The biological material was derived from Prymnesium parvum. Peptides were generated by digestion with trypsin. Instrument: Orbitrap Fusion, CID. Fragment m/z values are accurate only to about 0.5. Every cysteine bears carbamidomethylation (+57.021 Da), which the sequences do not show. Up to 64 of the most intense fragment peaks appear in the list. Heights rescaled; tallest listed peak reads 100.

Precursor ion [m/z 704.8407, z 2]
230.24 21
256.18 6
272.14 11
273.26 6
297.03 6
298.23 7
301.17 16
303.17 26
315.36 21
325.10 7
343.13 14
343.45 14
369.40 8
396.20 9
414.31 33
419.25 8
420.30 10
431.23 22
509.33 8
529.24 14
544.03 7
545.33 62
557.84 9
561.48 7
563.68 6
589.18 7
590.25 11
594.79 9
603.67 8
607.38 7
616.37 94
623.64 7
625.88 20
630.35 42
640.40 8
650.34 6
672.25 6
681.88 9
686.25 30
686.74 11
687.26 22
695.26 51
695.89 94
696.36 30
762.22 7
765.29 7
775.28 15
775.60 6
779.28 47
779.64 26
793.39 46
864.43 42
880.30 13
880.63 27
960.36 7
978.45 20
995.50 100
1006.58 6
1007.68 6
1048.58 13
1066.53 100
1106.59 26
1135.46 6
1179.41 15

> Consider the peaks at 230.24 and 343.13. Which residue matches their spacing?
The gap is 112.89, which matches leucine or isoleucine (L/I), residue mass 113.08.

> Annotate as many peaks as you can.
y3 = 303.17, y4 = 431.23, y5 = 545.33, y6 = 616.37, y7 = 779.28, y9 = 995.50, y10 = 1066.53, y11(2+) = 590.25, y12(2+) = 625.88, b3 = 230.24, b4 = 343.13, b5 = 414.31, b6 = 529.24, b7 = 630.35, b8 = 793.39, b9 = 864.43, b10 = 978.45, b11 = 1106.59, y10-H2O = 1048.58, b4-H2O = 325.10, b5-H2O = 396.20, b10-H2O = 960.36, p-H2O(2+) = 695.89

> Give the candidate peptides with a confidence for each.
{"SAAIADTYANQGAR": 0.99}

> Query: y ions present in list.
y3, y4, y5, y6, y7, y9, y10, y11 and y12.

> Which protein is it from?
H(+)-exporting diphosphatase (AB1Y20_014898, A0AB34JW82), residues 366 to 379.

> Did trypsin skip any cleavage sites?
None were missed.

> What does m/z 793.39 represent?
The annotation at m/z 793.39 is b8, which stands for the first 8 residues (SAAIADTY), charge 1+.